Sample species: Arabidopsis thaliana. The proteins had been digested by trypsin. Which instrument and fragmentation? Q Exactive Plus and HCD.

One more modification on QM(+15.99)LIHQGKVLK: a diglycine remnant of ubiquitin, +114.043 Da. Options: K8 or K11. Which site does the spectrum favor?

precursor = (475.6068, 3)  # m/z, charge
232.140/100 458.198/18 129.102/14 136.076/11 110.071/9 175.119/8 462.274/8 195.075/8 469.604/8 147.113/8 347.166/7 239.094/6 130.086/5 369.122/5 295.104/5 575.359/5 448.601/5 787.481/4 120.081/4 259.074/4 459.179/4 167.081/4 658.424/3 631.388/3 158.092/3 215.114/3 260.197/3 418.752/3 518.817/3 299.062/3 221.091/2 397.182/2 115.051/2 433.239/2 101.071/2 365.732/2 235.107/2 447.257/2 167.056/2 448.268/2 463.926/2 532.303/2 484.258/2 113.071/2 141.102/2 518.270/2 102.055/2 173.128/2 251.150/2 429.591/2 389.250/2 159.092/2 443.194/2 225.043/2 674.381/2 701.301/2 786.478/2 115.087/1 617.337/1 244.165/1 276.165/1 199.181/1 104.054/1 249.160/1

The modification is placed on K8, which gives QM(+15.99)LIHQGK(+114.04)VLK. It is K8, and not K11, that fits y1 at 147.113 and y2 at 260.197.

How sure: firm, 99%
Annotation:
129.10	y1-H2O
110.07	imm. H
462.27	y7²⁺
469.60	prec-H2O³⁺
147.11	y1
130.09	y1-NH3
575.36	y9²⁺
259.07	b2-NH3
658.42	y5
260.20	y2
518.82	y8²⁺
101.07	a1
484.26	b4-H2O
786.48	y6
104.05	imm. M